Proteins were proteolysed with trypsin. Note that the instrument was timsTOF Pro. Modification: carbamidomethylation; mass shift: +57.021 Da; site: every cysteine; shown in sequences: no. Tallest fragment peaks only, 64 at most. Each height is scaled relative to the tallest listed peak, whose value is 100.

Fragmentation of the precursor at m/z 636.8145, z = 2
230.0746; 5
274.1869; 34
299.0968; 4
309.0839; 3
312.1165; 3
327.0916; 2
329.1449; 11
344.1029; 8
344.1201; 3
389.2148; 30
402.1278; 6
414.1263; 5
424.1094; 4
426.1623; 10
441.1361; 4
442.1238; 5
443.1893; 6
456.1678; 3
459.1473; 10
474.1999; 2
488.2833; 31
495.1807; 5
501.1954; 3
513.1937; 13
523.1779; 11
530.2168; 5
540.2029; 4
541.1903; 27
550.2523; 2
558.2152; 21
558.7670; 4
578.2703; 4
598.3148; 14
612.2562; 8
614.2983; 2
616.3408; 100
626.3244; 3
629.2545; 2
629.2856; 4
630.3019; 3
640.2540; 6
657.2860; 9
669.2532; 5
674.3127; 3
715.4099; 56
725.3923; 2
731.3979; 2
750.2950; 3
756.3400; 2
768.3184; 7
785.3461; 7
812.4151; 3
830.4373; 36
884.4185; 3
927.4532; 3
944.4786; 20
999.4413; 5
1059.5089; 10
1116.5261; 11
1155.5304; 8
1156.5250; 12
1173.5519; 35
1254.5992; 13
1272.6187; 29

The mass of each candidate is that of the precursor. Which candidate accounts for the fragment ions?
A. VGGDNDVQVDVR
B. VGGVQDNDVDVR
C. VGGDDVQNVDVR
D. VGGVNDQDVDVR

A. Count of matched b and y ions: 18 for A, 10 for B, 12 for C and 10 for D.

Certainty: 99%
Explained peaks:
  274.19 y2
  329.14 b4
  344.12 internal GGDN
  389.21 y3
  402.13 internal GDND
  426.16 b5-NH3
  443.19 b5
  488.28 y4
  540.20 b6-H2O
  541.19 b6-NH3
  550.25 y10-NH3 2+
  558.22 b6
  558.77 y10 2+
  578.27 y11-H2O 2+
  616.34 y5
  629.29 a7
  640.25 b7-NH3
  657.29 b7
  715.41 y6
  768.32 b8-NH3
  785.35 b8
  830.44 y7
  884.42 b9
  927.45 y8-NH3
  944.48 y8
  999.44 b10
  1059.51 y9
  1116.53 y10
  1155.53 y11-H2O
  1156.53 y11-NH3
  1173.55 y11
  1272.62 precursor